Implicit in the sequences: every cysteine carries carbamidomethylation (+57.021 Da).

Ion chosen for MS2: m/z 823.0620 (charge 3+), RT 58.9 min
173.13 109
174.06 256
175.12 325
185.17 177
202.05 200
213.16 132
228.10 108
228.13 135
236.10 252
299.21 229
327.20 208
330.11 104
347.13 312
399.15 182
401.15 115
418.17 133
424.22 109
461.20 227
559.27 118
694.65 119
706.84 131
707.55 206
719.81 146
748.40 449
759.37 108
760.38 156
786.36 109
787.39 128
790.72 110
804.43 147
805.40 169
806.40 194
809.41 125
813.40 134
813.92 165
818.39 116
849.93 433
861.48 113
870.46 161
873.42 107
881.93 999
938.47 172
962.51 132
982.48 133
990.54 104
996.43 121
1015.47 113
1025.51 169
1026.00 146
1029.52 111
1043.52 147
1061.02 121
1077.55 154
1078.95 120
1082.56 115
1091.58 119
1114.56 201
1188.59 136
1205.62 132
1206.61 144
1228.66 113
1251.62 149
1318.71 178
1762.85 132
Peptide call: W(+31.99)QASSLPADDLCTENAIM(+15.99)LKR
Confidence: 0.90
Modified residues: dioxidation on W1 and oxidation on M18; Calculated mass: 2466.1519 Da; Precursor error: +5.0 ppm; Explained intensity: 31%; Backbone bonds with an ion: 9 of 20; Order not shown by the fragments: W1-Q2, P7-A8, D9-L11, E14-K20
Annotation: y1 = 175.12 | y8 = 990.54 | y9 = 1091.58 | y10 = 1251.62 | y15 = 1762.85 | y15++ = 881.93 | y16++ = 938.47 | y18++ = 1025.51 | y19++ = 1061.02 | b2 = 347.13 | b3 = 418.17 | b8 = 873.42 | y15-CH4SO++ = 849.93 | b2-NH3 = 330.11 | b3-NH3 = 401.15

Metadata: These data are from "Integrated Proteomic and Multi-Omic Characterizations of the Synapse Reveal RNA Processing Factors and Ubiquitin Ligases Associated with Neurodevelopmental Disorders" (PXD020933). The study's record names Homo sapiens and Mus musculus. Conditions of this sample: strain: hiPSC-derived induced neurons; material: induced neurons; time: 3 weeks; extract: postsynaptic density fraction. Cleaved with trypsin. Acquisition: HCD on Q Exactive.